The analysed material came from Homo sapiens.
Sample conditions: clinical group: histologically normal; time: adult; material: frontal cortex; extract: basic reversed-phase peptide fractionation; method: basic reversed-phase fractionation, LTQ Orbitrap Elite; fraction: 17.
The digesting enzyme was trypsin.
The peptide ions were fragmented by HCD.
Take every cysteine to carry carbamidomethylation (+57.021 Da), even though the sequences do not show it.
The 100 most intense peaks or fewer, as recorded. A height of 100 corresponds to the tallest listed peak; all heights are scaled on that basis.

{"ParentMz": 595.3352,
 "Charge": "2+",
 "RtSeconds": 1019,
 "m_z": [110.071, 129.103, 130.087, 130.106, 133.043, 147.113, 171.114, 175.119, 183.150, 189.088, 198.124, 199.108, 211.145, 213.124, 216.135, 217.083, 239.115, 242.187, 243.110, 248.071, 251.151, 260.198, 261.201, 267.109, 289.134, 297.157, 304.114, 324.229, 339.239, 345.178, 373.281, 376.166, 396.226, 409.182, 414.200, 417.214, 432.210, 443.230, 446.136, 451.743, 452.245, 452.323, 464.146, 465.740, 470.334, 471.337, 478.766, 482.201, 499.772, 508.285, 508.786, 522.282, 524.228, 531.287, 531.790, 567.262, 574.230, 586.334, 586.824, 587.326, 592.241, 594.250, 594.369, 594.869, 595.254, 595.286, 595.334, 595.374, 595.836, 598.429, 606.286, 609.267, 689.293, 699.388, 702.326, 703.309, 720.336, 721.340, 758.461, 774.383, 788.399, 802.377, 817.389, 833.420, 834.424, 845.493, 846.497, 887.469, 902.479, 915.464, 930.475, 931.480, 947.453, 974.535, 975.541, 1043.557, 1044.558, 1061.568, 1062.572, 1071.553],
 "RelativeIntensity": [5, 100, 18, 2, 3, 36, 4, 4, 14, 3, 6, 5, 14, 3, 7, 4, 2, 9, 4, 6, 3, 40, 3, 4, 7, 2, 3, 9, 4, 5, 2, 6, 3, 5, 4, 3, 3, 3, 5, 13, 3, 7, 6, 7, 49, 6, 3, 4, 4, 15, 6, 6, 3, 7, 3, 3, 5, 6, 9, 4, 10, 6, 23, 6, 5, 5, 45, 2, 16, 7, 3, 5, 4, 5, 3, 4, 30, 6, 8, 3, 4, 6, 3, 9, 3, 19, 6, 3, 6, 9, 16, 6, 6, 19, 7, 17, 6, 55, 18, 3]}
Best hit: KSESCKPILK
Confidence: 0.99
Close rivals: n/a
Molecular formula: C51H92N14O16S; Calculated monoisotopic mass: 1188.6536 Da; Explained intensity: 78%; Organism: Homo sapiens; Precursor neutral mass: 1188.656 Da; Residues the ladder does not order: none
Fragment annotation: y1-H2O (129.103), y1-NH3 (130.087), y1-H2O iso1 (130.106), imm(C(cam)) (133.043), y1 (147.113), int. PI-CO (183.150), int. SE-CO (189.088), b2-H2O (198.124), b2-NH3 (199.108), int. PI (211.145), b2 (216.135), int. SE (217.083), y2-H2O (242.187), int. SC (248.071), y2 (260.198), y2 iso1 (261.201), int. CK (289.134), int. SES (304.114), int. PIL (324.229), int. KPI (339.239), b3 (345.178), y3 (373.281), int. SCK (376.166), b4-H2O (414.200), b4 (432.210), y4-H2O (452.323), int. SESC (464.146), b8++ (465.740), y4 (470.334), y4 iso1 (471.337), y8-H2O++ (478.766), b9++ (522.282), y9++ (531.287), y9++ iso1 (531.790), b5-H2O (574.230), parent-H2O++ (586.334), parent-NH3++ (586.824), parent-NH3++ iso1 (587.326), b5 (592.241), parent++ (595.334), parent++ iso1 (595.836), y5 (598.429), b6-H2O (702.326), b6-NH3 (703.309), b6 (720.336), b6 iso1 (721.340), y6 (758.461), b7 (817.389), y7 (845.493), y7 iso1 (846.497), a8 (902.479), b8 (930.475), b8 iso1 (931.480), y8 (974.535), y8 iso1 (975.541), b9 (1043.557), b9 iso1 (1044.558), y9 (1061.568), y9 iso1 (1062.572)